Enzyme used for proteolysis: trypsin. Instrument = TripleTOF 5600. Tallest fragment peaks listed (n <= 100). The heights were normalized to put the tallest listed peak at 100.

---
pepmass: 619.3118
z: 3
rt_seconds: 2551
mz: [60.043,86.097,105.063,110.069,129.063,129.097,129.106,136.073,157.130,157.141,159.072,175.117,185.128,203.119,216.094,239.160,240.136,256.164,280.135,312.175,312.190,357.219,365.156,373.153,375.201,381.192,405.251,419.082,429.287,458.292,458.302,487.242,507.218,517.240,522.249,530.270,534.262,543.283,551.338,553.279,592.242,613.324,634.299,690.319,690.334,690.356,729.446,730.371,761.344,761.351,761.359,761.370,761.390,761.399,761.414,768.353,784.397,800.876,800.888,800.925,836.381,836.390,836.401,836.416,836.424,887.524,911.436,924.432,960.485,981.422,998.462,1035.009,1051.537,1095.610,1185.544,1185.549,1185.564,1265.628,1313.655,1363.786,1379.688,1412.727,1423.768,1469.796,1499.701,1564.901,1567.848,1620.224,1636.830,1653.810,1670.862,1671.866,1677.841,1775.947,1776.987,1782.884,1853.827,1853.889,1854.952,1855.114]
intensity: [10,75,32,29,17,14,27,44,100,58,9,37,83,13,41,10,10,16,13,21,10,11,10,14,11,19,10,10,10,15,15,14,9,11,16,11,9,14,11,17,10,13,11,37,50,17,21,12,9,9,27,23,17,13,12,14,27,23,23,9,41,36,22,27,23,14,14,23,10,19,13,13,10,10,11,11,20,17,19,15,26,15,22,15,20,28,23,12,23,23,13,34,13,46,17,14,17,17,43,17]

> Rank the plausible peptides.
ALATGEKGFGYAGSSFHR [firm]

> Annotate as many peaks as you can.
185.128 = b2, 86.097 = imm(L/I), 690.334 = y6, 136.073 = imm(Y), 175.117 = y1, 110.069 = imm(H), 800.876 = y15(2+), 761.370 = y7, 924.432 = y8, 836.401 = y16(2+), 312.175 = y2, 1499.701 = y14, 1313.655 = y12, 381.192 = y7(2+), 256.164 = b3, 543.283 = b6, 357.219 = b4, 1185.544 = y11